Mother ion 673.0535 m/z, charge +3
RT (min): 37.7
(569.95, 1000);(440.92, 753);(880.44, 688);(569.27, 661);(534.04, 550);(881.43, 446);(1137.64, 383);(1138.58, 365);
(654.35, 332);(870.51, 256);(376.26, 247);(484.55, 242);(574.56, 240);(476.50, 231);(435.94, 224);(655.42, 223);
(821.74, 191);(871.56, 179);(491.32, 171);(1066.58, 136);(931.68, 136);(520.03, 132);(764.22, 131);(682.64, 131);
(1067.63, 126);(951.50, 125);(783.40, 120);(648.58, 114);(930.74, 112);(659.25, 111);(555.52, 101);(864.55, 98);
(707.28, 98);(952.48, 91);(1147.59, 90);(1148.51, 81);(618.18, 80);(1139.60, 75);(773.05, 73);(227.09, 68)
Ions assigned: 376.26 y1; 491.32 y2; 654.35 y3; 783.40 y4; 880.44 y5; 440.92 y5^2; 951.50 y6; 476.50 y6^2; 1147.59 y8; 574.56 y8^2; 870.51 b5; 435.94 b5^2; 484.55 b6^2; 1066.58 b7; 534.04 b7^2; 1137.64 b8; 569.27 b8^2; 618.18 b9^2; 682.64 b10^2; 764.22 b11^2; 821.74 b12^2; 871.56 b5+i; 881.43 y5+i; 952.48 y6+i; 1148.51 y8+i
Sequence: [+229.1629]-REEIIPVAPEYDK[+229.1629]
Estimated confidence: 99%
Modifications: a TMT 6/10/11-plex tag on the N-terminus and a TMT 6/10/11-plex tag on K13
Formula: C86[13C]8H151N19[15N]2O27
Calculated mass: 2016.1297 Da
Share of listed intensity explained: 71%
Bond coverage: 8 of 12
Species: Mus musculus
Neutral mass: 2016.139 Da
Specificity: one end was not made by the enzyme

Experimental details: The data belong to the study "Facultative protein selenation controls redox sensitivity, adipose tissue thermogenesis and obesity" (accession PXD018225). The analysed material came from Mus musculus. Enzyme used for proteolysis: trypsin. Fragmentation was carried out by CID, with LTQ Orbitrap Velos as the instrument. Fragment m/z values are accurate only to about 0.5.